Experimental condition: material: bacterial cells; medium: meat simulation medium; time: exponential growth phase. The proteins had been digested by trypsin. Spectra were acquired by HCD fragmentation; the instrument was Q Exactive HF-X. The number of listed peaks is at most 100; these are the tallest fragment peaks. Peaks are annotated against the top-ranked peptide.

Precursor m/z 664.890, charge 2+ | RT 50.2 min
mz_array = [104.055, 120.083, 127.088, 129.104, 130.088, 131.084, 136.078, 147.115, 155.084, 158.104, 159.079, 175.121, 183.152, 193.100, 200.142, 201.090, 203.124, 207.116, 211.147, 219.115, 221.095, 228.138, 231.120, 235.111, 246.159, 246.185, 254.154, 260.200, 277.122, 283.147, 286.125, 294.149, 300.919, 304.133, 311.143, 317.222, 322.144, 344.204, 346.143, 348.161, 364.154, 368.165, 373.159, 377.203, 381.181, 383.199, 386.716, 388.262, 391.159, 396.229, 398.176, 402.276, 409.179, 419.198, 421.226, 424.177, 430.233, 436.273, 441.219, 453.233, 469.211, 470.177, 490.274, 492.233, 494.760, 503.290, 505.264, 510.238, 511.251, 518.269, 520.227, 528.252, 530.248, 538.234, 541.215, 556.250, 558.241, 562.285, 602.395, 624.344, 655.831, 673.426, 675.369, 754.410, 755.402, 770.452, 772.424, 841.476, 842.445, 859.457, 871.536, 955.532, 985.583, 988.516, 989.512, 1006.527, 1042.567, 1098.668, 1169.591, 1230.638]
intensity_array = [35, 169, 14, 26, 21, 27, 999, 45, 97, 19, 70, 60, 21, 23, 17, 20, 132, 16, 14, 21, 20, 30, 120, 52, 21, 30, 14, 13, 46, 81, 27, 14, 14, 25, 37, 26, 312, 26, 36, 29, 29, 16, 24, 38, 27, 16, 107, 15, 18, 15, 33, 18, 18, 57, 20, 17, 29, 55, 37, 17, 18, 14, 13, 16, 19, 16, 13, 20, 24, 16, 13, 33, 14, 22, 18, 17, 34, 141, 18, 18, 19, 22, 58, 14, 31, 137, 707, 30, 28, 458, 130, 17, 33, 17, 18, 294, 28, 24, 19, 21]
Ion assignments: 203.12 a_2, 871.54 y_9, 231.12 b_2, 436.27 y_9(2+), 147.12 y_1, 441.22 b_4-NH3, 104.06 Imm-M, 985.58 y_10, 246.19 y_2, 129.10 y_1-H2O, 344.20 b_3, 1098.67 y_11, 673.43 y_7, 130.09 y_1-NH3, 402.28 y_4, 602.40 y_6
Ranking:
  MVLNPTASIGVVK: 90%
Elemental formula: C59H105N15O17S
Precursor neutral mass: 1327.765 Da
Order taken from the database: M1-V2, P5-T6, S8-I9, G10-V11